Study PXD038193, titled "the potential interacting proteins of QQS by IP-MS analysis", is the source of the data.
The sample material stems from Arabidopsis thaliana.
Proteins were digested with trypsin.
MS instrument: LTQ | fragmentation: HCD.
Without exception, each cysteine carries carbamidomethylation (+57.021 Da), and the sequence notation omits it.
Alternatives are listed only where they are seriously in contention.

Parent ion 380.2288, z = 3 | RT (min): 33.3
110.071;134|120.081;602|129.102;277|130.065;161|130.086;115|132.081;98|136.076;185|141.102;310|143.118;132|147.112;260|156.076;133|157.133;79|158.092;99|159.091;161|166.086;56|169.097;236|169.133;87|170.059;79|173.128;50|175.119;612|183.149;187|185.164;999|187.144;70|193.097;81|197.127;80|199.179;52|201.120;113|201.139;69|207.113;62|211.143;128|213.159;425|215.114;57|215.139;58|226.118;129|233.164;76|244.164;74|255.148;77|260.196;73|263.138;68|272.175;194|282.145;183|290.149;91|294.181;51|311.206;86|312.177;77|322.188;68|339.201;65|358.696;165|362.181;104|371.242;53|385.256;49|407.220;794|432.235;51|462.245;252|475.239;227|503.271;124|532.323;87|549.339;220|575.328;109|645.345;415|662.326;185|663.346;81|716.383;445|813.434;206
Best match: IVLPAGIYHR - 99%
Modified residues: none
Mass error: -1.1 ppm
Intensity explained: 52%
Bonds covered: 7 of 9
Neutral mass: 1137.665 Da
Peptide ends: one end was not made by the enzyme
Stretches of unproven order: I1-V2, G6-I7
Peak identities: 110.07 imm H, 136.08 imm Y, 141.10 int(PA-CO), 158.09 y1-NH3, 169.10 int(PA), 175.12 y1, 183.15 int(LP-CO), 185.16 a2, 211.14 int(LP), 213.16 b2, 226.12 int(PAG), 312.18 y2, 339.20 int(LPAG), 358.70 y6++, 407.22 y7++, 475.24 y3, 645.35 y5, 716.38 y6, 813.43 y7